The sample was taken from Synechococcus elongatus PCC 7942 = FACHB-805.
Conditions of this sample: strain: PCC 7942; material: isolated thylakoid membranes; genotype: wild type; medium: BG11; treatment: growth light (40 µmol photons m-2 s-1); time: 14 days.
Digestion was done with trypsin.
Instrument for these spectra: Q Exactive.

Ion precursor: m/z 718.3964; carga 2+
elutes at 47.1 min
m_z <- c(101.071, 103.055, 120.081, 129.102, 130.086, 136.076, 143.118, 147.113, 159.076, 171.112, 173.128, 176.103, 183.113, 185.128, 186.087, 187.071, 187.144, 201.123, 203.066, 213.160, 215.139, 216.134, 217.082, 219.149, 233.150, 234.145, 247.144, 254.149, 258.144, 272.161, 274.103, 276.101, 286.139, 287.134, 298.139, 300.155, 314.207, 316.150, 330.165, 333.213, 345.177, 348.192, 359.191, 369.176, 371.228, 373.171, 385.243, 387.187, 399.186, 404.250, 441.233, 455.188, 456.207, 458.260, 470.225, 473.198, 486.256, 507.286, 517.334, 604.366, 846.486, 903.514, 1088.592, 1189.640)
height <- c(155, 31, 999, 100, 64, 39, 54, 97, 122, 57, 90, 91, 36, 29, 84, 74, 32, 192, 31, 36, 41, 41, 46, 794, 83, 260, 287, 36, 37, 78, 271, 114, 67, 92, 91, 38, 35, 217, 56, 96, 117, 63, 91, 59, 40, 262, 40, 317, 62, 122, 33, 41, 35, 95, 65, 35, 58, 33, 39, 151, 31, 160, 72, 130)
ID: FVTGQGEISLAVSK - near certain
Molecular formula: C64H106N16O21 | Mass error: +4.5 ppm | Cleavages seen: 10 of 13 | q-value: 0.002 | Neutral mass: 1434.778 Da
Annotated peaks:
  101.071 Q immonium
  120.081 F immonium
  129.102 y1-H2O
  130.086 y1-NH3
  143.118 int(AV-CO)
  147.113 y1
  159.076 int(TG)
  171.112 int(AV)
  173.128 int(VT-CO)
  183.113 int(VT-H2O)
  185.128 int(LA)
  186.087 int(GQ)
  187.071 int(GE)
  201.123 int(VT)
  216.134 y2-H2O
  219.149 a2
  234.145 y2
  247.144 b2
  254.149 int(SLA-H2O)
  258.144 int(VTG)
  272.161 int(SLA)
  287.134 int(TGQ)
  300.155 int(GEI)
  314.207 int(ISL)
  330.165 int(EIS)
  333.213 y3
  348.192 b3
  371.228 int(SLAV)
  385.243 int(ISLA)
  387.187 int(GEIS)
  404.250 y4
  507.286 y10-H2O++
  517.334 y5
  604.366 y6
  846.486 y8
  903.514 y9
  1088.592 y11
  1189.640 y12